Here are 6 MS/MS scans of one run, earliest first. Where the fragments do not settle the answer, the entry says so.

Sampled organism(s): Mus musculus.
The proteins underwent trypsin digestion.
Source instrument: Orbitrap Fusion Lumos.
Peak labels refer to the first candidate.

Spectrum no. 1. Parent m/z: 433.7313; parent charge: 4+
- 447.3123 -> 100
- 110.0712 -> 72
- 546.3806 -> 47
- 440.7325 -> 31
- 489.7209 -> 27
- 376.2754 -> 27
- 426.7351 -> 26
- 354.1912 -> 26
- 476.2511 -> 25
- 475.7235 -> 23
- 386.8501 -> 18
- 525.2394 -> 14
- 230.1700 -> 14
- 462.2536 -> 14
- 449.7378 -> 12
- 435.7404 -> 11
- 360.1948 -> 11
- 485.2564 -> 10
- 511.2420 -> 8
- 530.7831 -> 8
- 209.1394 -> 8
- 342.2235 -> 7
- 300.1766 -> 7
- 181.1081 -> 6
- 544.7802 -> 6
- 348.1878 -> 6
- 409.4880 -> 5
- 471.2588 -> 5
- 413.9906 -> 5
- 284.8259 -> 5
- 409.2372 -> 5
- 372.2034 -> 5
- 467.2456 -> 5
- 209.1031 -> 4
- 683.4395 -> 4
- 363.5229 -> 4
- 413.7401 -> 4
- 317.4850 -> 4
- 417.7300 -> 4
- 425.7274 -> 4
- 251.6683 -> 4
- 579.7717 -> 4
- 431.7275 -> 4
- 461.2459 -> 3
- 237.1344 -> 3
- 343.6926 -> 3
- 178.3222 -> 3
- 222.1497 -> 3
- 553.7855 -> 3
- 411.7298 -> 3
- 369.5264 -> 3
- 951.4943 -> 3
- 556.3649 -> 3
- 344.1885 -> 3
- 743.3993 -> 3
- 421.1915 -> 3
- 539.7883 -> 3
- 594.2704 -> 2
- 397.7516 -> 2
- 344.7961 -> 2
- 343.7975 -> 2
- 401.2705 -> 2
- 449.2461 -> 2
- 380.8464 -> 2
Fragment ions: y2 447.3123; H immonium 110.0712; y3 546.3806; b7-H3PO4²⁺ 440.7325; b7²⁺ 489.7209; y1 376.2754; b8-H3PO4²⁺ 476.2511; b8²⁺ 525.2394; cleaved tag 230.1700; int HV-CO 209.1394; y4²⁺ 342.2235; b4-H3PO4²⁺ 300.1766; int HA-CO 181.1081; b9-H3PO4²⁺ 544.7802; prec-H3PO4⁴⁺+i 409.4880; prec-H3PO4⁴⁺ 409.2372; b6-H3PO4²⁺ 372.2034; int HA 209.1031; y4 683.4395; int HV 237.1344; b5-H3PO4²⁺ 343.6926; b2²⁺ 222.1497; b8-H3PO4 951.4943; b6-H3PO4 743.3993; b6²⁺ 421.1915
Assignment: (+229.16)-GRSS(+79.97)SGHAHVAK(+229.16) (confidence 50%); or (+229.16)-GRS(+79.97)SSGHAHVAK(+229.16) (confidence 40%); or (+229.16)-GRSSS(+79.97)GHAHVAK(+229.16) (confidence 5%)
Too few site-determining ions to place the modification firmly.
Organism: Mus musculus

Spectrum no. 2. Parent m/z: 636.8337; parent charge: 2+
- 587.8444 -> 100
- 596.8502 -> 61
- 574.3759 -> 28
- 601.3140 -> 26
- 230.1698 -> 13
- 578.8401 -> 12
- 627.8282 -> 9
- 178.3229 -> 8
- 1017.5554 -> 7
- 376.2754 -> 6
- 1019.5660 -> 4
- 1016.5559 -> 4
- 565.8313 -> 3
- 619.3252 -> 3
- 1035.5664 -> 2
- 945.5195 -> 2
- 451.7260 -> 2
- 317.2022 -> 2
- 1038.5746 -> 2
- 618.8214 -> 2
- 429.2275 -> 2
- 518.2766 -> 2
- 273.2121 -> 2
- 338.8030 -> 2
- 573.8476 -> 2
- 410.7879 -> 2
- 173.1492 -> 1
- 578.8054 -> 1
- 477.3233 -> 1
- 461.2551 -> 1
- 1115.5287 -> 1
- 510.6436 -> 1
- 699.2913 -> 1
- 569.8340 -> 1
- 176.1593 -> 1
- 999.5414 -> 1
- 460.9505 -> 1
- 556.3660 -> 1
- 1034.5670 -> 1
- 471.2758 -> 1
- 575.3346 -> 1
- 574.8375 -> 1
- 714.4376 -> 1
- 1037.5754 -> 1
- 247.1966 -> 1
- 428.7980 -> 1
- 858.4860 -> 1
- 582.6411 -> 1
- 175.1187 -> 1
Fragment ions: prec-H3PO4²⁺ 587.8444; y3 574.3759; b5-H3PO4 601.3140; cleaved tag 230.1698; prec-H2O²⁺ 627.8282; y1 376.2754; b1 317.2022; b4 518.2766; y2 477.3233; b3 461.2551; b5 699.2913; y3-H2O 556.3660; y5-H3PO4 714.4376; y7-H3PO4 858.4860
Assignment: (+229.16)-SGSGT(+79.97)PTK(+229.16) (confidence 99%)
Modifications: a TMT 6/10/11-plex tag on the N-terminus, phosphorylation on T5 and a TMT 6/10/11-plex tag on K8 | Calculated mass: 1271.6528 Da | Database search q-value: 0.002 | Organism: Mus musculus | Order not shown by the fragments: G2-S3

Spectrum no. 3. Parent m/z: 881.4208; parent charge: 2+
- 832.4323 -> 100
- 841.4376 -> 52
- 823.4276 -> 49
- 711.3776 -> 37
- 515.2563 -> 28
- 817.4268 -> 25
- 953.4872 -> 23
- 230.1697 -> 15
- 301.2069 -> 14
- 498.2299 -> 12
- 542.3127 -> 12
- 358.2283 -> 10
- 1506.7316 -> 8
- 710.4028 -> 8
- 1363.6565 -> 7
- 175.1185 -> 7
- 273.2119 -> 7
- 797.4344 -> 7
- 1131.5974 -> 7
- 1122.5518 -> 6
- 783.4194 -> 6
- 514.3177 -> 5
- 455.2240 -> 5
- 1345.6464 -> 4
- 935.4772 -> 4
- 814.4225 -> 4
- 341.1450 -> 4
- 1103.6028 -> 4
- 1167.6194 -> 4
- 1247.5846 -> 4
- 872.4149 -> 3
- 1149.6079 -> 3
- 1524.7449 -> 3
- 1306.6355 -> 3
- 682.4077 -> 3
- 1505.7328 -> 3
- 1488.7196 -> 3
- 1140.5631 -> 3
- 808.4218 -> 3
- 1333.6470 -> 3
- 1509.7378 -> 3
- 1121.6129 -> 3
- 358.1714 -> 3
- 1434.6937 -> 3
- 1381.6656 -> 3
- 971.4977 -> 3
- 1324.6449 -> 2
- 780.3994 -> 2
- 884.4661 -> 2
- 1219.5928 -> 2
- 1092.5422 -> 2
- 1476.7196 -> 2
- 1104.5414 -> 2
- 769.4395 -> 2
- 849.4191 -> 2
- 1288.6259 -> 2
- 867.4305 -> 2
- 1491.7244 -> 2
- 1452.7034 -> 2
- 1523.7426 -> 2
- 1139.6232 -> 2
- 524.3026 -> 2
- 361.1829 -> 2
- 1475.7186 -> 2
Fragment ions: prec-H3PO4²⁺ 832.4323; y7 711.3776; y5 515.2563; b9-H3PO4 953.4872; cleaved tag 230.1697; b1 301.2069; y5-NH3 498.2299; b4 542.3127; b2 358.2283; b6 710.4028; y15-H3PO4 1363.6565; y1 175.1185; a1 273.2119; b7 797.4344; y12-H3PO4 1122.5518; a4 514.3177; int PGGE 341.1450; b11 1247.5846; prec-H2O²⁺ 872.4149; b11-H3PO4 1149.6079; y14-H3PO4 1306.6355; a6 682.4077; y8-H3PO4 780.3994; b8 884.4661; a11 1219.5928; a7 769.4395; y9-H3PO4 867.4305; b4-H2O 524.3026; y3 361.1829
Assignment: (+229.16)-AGPSPASSS(+79.97)PVPGGER (confidence 99%)
Modifications: a TMT 6/10/11-plex tag on the N-terminus and phosphorylation on S9 | Calculated mass: 1760.8297 Da | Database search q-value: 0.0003 | Organism: Mus musculus | Order not shown by the fragments: P3-S4, P5-A6, P10-V11, P12-G13, G14-E15

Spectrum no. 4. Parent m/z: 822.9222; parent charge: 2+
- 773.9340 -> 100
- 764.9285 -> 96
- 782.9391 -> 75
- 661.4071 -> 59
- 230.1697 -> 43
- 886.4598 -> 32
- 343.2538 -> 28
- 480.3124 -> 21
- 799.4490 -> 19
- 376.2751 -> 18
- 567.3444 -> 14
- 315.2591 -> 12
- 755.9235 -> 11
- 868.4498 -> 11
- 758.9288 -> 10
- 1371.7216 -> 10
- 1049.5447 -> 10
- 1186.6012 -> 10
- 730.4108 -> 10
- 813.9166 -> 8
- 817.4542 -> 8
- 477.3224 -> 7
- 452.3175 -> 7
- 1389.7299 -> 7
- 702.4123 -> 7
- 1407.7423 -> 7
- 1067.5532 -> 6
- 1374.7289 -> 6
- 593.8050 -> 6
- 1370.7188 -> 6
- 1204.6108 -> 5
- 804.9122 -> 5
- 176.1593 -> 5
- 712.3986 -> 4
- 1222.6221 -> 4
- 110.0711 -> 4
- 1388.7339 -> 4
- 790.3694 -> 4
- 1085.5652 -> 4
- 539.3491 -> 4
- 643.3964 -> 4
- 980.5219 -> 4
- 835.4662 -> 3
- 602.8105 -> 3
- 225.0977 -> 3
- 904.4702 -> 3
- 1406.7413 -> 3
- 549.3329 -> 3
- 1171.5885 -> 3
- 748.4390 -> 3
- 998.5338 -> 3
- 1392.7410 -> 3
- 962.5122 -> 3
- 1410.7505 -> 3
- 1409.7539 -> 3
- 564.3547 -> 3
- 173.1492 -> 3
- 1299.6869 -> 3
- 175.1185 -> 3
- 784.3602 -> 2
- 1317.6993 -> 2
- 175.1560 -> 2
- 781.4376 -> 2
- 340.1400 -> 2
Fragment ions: prec-H3PO4²⁺ 773.9340; y4 661.4071; cleaved tag 230.1697; b6-H3PO4 886.4598; b1 343.2538; b2 480.3124; y1 376.2751; b3 567.3444; a1 315.2591; b4 730.4108; prec-H2O²⁺ 813.9166; y6-H3PO4 817.4542; y2 477.3224; a2 452.3175; a4 702.4123; y8-H3PO4 1067.5532; y9-H3PO4 1204.6108; b4-H2O 712.3986; H immonium 110.0711; a3 539.3491; y4-H2O 643.3964; y7-H3PO4 980.5219; y9-H3PO4²⁺ 602.8105; int HS 225.0977; b3-H2O 549.3329; b9-H3PO4 1171.5885; y5 748.4390; y3 564.3547
Assignment: (+229.16)-LHSYS(+79.97)SPSTK(+229.16) (confidence 65%); or (+229.16)-LHSYSS(+79.97)PSTK(+229.16) (confidence 30%); or (+229.16)-LHS(+79.97)YSSPSTK(+229.16) (confidence 5%)
Too few site-determining ions to place the modification firmly.
Organism: Mus musculus

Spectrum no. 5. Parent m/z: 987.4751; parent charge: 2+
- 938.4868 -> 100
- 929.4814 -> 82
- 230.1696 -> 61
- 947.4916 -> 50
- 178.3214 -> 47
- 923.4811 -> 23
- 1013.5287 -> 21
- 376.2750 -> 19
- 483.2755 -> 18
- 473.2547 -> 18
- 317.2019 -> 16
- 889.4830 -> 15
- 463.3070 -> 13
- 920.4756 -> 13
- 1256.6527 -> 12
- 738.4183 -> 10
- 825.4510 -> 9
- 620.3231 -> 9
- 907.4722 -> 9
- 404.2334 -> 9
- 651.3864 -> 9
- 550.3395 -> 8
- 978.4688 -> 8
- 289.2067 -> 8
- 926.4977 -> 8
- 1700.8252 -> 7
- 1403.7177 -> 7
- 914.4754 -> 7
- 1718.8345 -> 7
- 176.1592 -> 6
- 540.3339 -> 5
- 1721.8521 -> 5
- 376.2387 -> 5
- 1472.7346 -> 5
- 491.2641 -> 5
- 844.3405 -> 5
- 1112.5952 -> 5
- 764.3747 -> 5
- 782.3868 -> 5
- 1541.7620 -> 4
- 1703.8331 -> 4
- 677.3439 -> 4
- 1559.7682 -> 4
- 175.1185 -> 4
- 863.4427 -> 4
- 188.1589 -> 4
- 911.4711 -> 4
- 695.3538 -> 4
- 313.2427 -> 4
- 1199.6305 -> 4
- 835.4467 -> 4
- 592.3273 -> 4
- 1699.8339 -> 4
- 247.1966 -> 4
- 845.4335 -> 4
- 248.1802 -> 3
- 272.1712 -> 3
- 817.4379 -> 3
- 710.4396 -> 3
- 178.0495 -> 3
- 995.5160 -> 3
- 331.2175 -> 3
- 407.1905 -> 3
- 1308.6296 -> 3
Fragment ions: prec-H3PO4²⁺ 938.4868; cleaved tag 230.1696; y8 1013.5287; y1 376.2750; b3-H3PO4 473.2547; b1 317.2019; y2 463.3070; y11 1256.6527; y5 738.4183; y6 825.4510; b4-H3PO4 620.3231; b2 404.2334; y4 651.3864; y3 550.3395; prec-H2O²⁺ 978.4688; a1 289.2067; y7 926.4977; y12 1403.7177; a2 376.2387; y13-H3PO4 1472.7346; b6-H2O 844.3405; y9 1112.5952; b6-H3PO4 764.3747; b5-H3PO4 677.3439; y14-H3PO4 1559.7682; b7-H3PO4 863.4427; y10 1199.6305; y8-H2O 995.5160
Assignment: (+229.16)-SSS(+79.97)FGSVSTSSTSSK(+229.16) (confidence 98%)
Modifications: a TMT 6/10/11-plex tag on the N-terminus, phosphorylation on S3 and a TMT 6/10/11-plex tag on K15 | Calculated mass: 1972.9396 Da | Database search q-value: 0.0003 | Organism: Mus musculus | Order not shown by the fragments: none

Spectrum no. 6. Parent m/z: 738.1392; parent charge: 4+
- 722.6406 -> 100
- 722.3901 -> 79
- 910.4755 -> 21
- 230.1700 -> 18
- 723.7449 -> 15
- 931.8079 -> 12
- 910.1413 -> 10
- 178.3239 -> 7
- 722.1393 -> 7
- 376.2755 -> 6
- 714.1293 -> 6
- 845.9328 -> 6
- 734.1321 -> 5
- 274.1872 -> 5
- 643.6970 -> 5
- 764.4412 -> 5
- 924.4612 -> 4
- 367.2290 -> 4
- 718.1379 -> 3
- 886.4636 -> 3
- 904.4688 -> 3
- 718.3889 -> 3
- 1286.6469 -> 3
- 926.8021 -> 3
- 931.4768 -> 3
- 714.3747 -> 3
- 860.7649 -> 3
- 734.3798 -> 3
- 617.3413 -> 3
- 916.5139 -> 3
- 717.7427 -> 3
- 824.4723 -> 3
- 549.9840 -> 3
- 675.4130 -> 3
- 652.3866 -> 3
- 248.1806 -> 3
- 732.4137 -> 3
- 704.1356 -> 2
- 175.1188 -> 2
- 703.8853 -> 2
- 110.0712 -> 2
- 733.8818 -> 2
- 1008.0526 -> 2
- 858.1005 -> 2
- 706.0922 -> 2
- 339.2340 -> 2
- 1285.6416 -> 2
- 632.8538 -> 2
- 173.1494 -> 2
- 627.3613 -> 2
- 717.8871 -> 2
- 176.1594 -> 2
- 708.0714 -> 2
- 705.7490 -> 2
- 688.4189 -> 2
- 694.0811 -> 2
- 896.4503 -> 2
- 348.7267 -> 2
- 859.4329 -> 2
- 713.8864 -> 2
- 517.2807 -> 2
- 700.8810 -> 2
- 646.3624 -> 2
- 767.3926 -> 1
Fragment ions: cleaved tag 230.1700; prec-CH4SO⁴⁺ 722.1393; y1 376.2755; prec-NH3⁴⁺+i 734.1321; b9²⁺ 718.3889; prec-NH3⁴⁺+2i 734.3798; b7²⁺ 617.3413; y3 652.3866; prec-NH3⁴⁺ 733.8818; y6²⁺ 627.3613; y5 896.4503; b3 517.2807; y7²⁺ 700.8810
Assignment: (+229.16)-SAETEK(+229.16)EMANM(+15.99)K(+229.16)EDFEK(+229.16) (confidence 80%); or (+229.16)-SAETEK(+229.16)EM(+15.99)ANMK(+229.16)EDFEK(+229.16) (confidence 10%)
Too few site-determining ions to place the modification firmly.
Organism: Mus musculus